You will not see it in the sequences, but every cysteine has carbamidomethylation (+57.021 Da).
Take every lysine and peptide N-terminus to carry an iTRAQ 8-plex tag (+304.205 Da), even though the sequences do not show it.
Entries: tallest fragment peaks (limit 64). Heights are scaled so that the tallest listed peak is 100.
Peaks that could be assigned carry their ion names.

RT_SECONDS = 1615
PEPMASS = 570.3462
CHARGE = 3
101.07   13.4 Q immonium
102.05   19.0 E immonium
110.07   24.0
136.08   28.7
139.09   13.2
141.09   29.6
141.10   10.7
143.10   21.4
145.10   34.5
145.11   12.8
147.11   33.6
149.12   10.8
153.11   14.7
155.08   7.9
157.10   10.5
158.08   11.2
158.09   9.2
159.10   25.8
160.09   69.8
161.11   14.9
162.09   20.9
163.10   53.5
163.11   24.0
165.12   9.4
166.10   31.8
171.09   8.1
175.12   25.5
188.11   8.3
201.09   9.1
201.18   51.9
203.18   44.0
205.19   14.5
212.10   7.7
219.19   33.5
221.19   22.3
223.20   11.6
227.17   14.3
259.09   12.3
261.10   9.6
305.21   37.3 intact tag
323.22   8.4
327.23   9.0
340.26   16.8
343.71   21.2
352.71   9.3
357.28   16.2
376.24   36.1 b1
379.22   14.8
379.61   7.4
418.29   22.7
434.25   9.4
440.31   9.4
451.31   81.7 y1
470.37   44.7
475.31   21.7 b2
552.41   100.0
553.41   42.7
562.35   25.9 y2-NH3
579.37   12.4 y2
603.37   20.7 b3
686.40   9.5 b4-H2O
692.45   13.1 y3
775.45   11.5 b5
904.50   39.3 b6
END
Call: AVQTAEILQK (0.90)
Chemical formula: C62[13C]14H133N19[15N]2O22; Precursor mass error: -10.3 ppm; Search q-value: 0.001; Residues the ladder does not order: T4-A5

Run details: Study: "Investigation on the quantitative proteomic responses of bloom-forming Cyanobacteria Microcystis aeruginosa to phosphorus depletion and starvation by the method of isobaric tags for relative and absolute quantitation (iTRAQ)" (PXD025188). The sample was prepared from Microcystis aeruginosa. Sample details: strain: FACHB-905; material: cells; medium: BG-11 with varied phosphorus; time: 7 days; mixed conditions: phosphorus 5.4 mg/L (2 replicates), 0.054 mg/L (3 replicates), 0 mg/L (3 replicates); fraction: SCX fraction 10. Protein cleavage by trypsin. The fragmentation method was HCD, and the measurements were made on Q Exactive HF.